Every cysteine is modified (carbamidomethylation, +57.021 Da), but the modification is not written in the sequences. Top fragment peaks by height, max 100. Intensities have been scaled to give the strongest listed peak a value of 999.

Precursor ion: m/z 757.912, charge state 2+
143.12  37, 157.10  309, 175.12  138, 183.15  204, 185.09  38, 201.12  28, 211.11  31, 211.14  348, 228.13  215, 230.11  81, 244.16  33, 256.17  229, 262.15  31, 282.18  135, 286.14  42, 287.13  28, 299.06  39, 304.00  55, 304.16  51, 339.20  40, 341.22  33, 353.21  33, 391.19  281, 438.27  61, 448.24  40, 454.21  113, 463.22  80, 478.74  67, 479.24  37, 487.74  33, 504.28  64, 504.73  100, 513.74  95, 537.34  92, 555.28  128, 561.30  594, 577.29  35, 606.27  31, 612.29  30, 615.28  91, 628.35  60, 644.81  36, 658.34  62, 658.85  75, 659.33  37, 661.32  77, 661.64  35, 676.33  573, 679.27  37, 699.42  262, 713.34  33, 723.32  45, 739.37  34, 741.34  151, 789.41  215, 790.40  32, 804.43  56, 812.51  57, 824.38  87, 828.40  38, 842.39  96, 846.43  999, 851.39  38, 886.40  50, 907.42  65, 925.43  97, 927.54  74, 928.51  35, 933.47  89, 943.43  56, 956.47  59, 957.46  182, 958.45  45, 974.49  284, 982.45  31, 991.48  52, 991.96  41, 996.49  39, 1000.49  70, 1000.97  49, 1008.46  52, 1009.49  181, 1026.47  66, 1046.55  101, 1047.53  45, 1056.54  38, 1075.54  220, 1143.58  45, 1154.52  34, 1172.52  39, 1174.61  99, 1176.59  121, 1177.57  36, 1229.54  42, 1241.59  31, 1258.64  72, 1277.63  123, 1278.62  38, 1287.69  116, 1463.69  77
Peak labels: 175.12 y1, 448.24 y4, 577.29 y5, 804.43 y7, 933.47 y8, 1046.55 y9, 1174.61 y10, 1287.69 y11, 228.13 b2, 341.22 b3, 211.11 b2-NH3
Putative peptide: VQIQLENLESSVR (probable)
Monoisotopic mass: 1513.8100 Da | Bond coverage: 8 of 12 | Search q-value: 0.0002 | Protein's organism: Bos taurus | Residues whose order the peaks leave open: V1-Q2, N7-L8, S10-V12

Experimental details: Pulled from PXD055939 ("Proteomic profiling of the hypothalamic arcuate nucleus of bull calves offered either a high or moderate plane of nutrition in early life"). The sample derives from Bos taurus. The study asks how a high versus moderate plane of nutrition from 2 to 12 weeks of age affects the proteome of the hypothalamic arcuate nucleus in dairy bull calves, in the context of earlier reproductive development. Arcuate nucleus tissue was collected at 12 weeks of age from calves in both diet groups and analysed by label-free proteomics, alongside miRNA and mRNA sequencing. Recorded for this sample: material: hypothalamic arcuate nucleus. For digestion, trypsin was used. The peptide ions were fragmented by HCD; the mass spectrometer was Q Exactive HF.